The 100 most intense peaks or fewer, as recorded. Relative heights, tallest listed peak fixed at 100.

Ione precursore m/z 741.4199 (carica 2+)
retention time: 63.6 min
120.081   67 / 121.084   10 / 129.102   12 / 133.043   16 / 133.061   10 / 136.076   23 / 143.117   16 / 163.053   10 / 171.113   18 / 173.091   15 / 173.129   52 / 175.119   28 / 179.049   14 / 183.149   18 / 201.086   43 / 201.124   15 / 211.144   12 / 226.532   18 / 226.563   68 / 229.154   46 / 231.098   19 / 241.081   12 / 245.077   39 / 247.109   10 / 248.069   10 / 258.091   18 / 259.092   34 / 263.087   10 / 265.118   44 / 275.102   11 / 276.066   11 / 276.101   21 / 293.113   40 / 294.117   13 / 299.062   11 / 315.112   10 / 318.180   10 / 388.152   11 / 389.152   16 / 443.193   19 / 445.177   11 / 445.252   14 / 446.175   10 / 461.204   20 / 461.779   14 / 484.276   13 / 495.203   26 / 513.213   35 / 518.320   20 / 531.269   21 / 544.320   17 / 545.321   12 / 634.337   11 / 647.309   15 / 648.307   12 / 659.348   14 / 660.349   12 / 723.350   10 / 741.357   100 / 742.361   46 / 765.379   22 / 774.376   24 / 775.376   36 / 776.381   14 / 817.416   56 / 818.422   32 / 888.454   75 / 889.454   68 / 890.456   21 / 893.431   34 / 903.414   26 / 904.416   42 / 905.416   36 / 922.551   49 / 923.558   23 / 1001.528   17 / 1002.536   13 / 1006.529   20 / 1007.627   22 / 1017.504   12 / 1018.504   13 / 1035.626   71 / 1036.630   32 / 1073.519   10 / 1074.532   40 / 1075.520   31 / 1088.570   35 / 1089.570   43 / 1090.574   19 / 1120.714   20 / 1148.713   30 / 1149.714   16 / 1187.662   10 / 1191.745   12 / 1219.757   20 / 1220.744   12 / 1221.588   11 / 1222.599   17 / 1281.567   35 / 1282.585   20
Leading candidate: VAQTGRPLVIIAED
ID confidence: 0.50
Other candidates: none found
Neutral mass: 1480.825 Da
Matched peaks:
1035.626: b10
922.551: b9
245.077: y2-H2O
1036.630: b10 13C
1148.713: b11
923.558: b9 13C
1120.714: a11
1219.757: b12
518.320: b10^2
171.113: b2
1149.714: b11 13C
143.117: a2
659.348: y6
461.779: b9^2
660.349: y6 13C
263.087: y2

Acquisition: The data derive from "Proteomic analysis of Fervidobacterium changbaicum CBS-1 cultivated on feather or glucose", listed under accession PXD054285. The sample material stems from Fervidobacterium changbaicum. Sample conditions: strain: CBS-1; genome: CP026721. Digestion was done with trypsin. These spectra were measured on Orbitrap Exploris 480.